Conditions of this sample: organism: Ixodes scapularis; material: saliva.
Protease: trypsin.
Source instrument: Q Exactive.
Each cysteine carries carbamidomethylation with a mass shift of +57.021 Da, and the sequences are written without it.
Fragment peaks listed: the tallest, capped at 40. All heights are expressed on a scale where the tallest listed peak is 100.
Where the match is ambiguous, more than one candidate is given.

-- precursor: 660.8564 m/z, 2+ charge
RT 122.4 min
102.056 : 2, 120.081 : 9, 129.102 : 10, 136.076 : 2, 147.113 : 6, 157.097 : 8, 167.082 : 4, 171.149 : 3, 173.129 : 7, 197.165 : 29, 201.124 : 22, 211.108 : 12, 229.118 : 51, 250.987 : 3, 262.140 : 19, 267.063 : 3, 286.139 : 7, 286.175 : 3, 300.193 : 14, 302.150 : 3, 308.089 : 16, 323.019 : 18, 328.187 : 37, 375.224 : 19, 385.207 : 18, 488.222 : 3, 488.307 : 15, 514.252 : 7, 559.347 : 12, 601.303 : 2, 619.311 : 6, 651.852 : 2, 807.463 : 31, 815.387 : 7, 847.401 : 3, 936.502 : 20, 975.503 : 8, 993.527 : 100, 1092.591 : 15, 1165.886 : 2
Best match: (fo)-TVVGEFTALLDK - 0.90
Calculated mass: 1319.6973 Da; Source protein: Albumin (ALB, P49065); Protein positions: 570-581; Taxon: Oryctolagus cuniculus; Observed mass: 1319.698 Da; Residues the ladder does not order: T1-V2, F6-T7
Fragment annotation: {"a1": 102.056, "imm(F)": 120.081, "y1-H2O": 129.102, "y1": 147.113, "internal VG": 157.097, "a2": 201.124, "b2-H2O": 211.108, "b2": 229.118, "y2": 262.140, "internal VGE": 286.139, "internal TAL": 286.175, "a3": 300.193, "b3": 328.187, "y3": 375.224, "b4": 385.207, "y4": 488.307, "b5": 514.252, "y5": 559.347, "parent-H2O++": 651.852, "y7": 807.463, "b8-H2O": 815.387, "y8": 936.502, "y9": 993.527, "y10": 1092.591}